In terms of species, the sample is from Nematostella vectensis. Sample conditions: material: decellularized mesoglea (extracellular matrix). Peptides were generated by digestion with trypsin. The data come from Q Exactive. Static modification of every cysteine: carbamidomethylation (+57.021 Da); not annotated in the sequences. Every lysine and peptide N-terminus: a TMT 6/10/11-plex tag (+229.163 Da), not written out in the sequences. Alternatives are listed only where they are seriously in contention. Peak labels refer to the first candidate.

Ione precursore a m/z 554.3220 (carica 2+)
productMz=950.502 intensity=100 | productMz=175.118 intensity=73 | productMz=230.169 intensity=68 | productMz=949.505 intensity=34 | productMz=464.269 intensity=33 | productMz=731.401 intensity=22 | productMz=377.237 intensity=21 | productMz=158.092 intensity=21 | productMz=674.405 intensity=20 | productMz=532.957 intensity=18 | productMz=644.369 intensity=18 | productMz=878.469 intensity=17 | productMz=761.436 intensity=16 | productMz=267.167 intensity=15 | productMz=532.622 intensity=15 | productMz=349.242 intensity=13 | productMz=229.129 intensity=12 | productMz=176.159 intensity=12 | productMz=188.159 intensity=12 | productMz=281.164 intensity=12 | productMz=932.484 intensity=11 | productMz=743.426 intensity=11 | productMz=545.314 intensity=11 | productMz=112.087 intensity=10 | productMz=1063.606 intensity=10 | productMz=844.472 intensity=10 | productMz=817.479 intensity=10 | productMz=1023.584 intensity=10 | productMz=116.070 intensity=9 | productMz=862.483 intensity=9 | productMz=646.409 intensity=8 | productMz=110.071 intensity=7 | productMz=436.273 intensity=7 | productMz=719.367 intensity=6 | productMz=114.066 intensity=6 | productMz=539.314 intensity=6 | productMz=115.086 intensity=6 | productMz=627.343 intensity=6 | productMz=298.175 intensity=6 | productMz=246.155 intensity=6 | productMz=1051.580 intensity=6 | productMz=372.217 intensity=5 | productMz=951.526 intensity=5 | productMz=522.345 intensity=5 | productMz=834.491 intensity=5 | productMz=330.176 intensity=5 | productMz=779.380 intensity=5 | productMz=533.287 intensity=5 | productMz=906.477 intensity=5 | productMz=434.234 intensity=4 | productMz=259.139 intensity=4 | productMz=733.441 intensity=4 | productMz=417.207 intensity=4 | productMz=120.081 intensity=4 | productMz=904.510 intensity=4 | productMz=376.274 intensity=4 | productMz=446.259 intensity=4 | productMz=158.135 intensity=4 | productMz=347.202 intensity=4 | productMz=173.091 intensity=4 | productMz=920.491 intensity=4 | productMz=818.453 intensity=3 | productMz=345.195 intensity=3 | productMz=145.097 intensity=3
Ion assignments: {"112.087": "immonium R-NH3", "120.081": "immonium F", "145.097": "int(TA-CO)", "158.092": "y1-NH3", "173.091": "int(TA)", "175.118": "y1", "229.129": "y2-NH3", "230.169": "intact tag", "246.155": "y2", "298.175": "int(SPL)", "330.176": "y3-NH3", "347.202": "y3", "349.242": "a1", "377.237": "b1", "417.207": "y4-NH3", "434.234": "y4", "436.273": "a2", "446.259": "b2-H2O", "464.269": "b2", "545.314": "precursor-H2O²⁺", "627.343": "y6-NH3", "644.369": "y6", "646.409": "a4", "674.405": "b4", "731.401": "y7", "733.441": "a5", "743.426": "b5-H2O", "761.436": "b5", "834.491": "a6", "844.472": "b6-H2O", "862.483": "b6"}
ID: FSPLSTAR
Match confidence: confident, 99%
Modified residues: only the fixed ones
Molecular formula: C47[13C]4H83N12[15N]O14
Explained intensity: 54%
Bonds covered: 6 of 7
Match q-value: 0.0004
From protein: Pyridoxal-dependent decarboxylase domain-containing protein 1 (NEMVEDRAFT_v1g222446, A7T539)
Organism: Nematostella vectensis
Order taken from the database: P3-L4